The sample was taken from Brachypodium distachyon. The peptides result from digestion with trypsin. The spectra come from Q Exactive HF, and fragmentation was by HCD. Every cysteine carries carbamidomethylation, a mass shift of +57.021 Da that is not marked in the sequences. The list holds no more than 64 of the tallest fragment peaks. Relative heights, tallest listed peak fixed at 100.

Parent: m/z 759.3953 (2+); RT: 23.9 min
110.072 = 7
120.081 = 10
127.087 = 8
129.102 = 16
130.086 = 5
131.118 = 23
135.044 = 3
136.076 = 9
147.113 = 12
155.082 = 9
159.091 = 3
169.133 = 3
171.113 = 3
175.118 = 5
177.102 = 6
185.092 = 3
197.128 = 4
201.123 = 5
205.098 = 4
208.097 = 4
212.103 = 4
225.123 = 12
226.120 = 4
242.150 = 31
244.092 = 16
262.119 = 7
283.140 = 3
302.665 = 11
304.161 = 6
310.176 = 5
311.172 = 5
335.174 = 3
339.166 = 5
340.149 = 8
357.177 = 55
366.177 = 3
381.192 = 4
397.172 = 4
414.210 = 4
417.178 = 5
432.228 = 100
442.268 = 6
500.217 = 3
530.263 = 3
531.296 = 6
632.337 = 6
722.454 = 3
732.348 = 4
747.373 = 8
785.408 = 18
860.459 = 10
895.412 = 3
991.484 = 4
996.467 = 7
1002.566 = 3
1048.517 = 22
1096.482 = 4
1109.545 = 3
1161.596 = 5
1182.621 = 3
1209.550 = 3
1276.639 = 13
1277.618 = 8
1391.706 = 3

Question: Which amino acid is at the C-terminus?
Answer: Lysine, i.e. K.

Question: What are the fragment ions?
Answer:
y1+ +K	147.11
y3+ +GM	335.17
y4+ +P	432.23
y5+ +V	531.30
y6+ +T	632.34
y7+ +D	747.37
y8+ +I	860.46
y9+ +M	991.48
y10+ +G	1048.52
y11+ +I	1161.60
y12+ +D	1276.64
b2+ +LQ	242.15
b3+ +D	357.18
y1-H2O+	129.10
y1-NH3+	130.09
b2-NH3+	225.12
b3-H2O+	339.17
b3-NH3+	340.15
internal PG-CO	127.09
internal PG	155.08
internal VP-CO	169.13
internal IG	171.11
internal VP	197.13
internal TV	201.12
internal QD	244.09
internal DIGM	417.18

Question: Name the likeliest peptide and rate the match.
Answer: LQDIGMIDTVPGMK (confidence 0.99)

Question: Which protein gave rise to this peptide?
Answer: Thiamine thiazole synthase, chloroplastic (LOC100841709, I1GTU4), residues 245 to 258.